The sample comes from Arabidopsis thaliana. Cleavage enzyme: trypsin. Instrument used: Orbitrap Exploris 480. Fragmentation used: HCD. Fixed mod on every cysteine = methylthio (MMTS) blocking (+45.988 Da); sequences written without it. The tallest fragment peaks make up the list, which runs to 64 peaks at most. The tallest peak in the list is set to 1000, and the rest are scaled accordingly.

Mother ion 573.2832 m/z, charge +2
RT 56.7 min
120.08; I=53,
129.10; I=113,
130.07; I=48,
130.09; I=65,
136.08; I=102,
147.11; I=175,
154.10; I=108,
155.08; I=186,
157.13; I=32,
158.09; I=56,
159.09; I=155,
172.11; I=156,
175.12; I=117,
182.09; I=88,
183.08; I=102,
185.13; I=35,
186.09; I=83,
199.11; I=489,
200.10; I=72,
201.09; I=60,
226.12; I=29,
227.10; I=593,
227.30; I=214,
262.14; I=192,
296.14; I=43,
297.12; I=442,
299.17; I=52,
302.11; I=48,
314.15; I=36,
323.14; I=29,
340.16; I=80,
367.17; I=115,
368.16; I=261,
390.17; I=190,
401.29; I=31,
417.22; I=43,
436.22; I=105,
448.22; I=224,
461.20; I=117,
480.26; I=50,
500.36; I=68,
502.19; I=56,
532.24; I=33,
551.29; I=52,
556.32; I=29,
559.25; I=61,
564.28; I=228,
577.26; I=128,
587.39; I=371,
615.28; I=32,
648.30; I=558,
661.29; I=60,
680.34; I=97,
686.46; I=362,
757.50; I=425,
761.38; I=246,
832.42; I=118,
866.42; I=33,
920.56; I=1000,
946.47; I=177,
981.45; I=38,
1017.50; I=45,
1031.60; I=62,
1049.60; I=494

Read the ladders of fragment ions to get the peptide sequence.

A precursor at m/z 573.2832 with charge 2+ means a neutral mass of 1144.552 Da.

y ladder, starting at 19.018 for water plus a proton, read from the C-terminus:
y1 147.11: +128.09 = K
y2 262.14: +115.03 = D
y3 448.22: +186.08 = W
y4 577.26: +129.04 = E
y5 648.30: +71.04 = A
y6 761.38: +113.08 = L/I
y7 832.42: +71.04 = A
y8 946.47: +114.05 = N
y9 1017.50: +71.03 = A
Remaining mass between the last y ion and MH+: 128.06 = Q

Take a proton (1.007) as the start and read the b series from the N-terminus:
b2 200.10: +199.09 = a gap that may be A + Q (this step gives no order)
b3 314.15: +114.05 = N

The match is QANAIAEWDK (calculated mass 1144.551 Da). These steps cannot tell L from I.

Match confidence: firm
Peak identities:
  129.10 y1-H2O
  130.09 y1-NH3
  147.11 y1
  159.09 imm. W
  172.11 a2
  182.09 b2-H2O
  183.08 b2-NH3
  200.10 b2
  262.14 y2
  296.14 b3-H2O
  297.12 b3-NH3
  299.17 int NAI
  314.15 b3
  367.17 b4-H2O
  368.16 b4-NH3
  448.22 y3
  480.26 b5-H2O
  502.19 int AEWD
  551.29 b6-H2O
  559.25 y4-H2O
  564.28 p-H2O++
  577.26 y4
  648.30 y5
  680.34 b7-H2O
  761.38 y6
  832.42 y7
  866.42 b8-H2O
  946.47 y8
  981.45 b9-H2O
  1017.50 y9